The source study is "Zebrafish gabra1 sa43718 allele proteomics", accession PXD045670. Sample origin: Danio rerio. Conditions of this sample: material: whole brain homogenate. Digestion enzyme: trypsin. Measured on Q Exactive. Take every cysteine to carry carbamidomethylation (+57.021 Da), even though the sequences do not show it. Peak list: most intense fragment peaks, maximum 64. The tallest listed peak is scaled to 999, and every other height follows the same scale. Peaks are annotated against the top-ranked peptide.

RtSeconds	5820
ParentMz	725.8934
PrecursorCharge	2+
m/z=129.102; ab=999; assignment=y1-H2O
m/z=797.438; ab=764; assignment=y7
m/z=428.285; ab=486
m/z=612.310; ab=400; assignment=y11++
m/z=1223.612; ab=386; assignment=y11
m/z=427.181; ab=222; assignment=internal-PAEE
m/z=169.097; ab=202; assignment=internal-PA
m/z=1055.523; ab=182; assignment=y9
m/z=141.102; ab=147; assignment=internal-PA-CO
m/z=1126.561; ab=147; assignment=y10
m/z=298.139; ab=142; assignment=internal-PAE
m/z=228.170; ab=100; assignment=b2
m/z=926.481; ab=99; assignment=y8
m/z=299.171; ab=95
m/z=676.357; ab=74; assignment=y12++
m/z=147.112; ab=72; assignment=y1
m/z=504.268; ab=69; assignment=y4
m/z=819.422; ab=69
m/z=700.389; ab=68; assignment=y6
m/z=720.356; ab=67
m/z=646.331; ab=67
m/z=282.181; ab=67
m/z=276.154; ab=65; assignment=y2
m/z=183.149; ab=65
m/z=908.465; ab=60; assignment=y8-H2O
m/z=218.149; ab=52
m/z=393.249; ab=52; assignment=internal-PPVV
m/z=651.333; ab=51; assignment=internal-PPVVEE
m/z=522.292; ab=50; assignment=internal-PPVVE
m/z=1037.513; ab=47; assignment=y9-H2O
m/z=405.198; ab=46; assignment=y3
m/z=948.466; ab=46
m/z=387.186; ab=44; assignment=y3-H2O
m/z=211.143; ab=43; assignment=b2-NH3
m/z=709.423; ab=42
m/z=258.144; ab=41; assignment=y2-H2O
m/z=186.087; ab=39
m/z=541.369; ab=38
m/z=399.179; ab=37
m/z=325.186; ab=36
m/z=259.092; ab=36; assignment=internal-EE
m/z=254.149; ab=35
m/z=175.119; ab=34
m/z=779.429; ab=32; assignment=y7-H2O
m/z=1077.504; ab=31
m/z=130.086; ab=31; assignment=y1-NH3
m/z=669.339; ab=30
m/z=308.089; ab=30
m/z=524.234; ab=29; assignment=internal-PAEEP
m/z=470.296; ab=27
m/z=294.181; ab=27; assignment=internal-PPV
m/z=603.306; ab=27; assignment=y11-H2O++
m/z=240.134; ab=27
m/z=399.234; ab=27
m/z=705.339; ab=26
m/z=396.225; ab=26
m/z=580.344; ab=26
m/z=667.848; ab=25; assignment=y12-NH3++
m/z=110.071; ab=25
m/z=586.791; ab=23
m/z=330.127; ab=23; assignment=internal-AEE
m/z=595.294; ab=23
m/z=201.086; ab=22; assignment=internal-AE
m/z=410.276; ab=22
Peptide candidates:
- VKPAEEPPVVEEK (prob. 99%)
Mods: none
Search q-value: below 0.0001
Protein match: Hypoxia up-regulated protein 1 (hyou1, Q7ZUW2)
Location: 934-946
Organism: Danio rerio
Order not fixed by the main ion series: P8-V9